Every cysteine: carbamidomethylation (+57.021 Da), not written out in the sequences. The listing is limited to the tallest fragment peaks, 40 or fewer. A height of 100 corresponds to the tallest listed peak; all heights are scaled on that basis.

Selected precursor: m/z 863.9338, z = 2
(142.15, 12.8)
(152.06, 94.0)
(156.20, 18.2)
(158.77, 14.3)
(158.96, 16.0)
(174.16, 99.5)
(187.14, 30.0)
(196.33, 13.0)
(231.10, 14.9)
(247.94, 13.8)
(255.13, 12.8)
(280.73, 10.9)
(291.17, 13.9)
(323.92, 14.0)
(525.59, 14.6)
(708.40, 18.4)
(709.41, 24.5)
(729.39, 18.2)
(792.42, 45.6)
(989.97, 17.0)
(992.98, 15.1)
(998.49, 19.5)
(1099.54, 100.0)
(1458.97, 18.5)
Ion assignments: 291.17 y3 +GSK; 1099.54 y12; 729.39 b8; 998.49 b11 +GPD
Possible peptides:
1. GLEAASVTGPDGGPVQGSK, probability 0.60
Neutral mass: 1725.853 Da

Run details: The specimen is from Caenorhabditis elegans. Sample conditions: material: whole worm lysate, RNA bait pulldown; time: gravid adult; medium: NGM plates with E. coli HB101. Protease used: trypsin. Acquired on Q Exactive. The software merged each recognised isotope cluster into one peak at charge 1.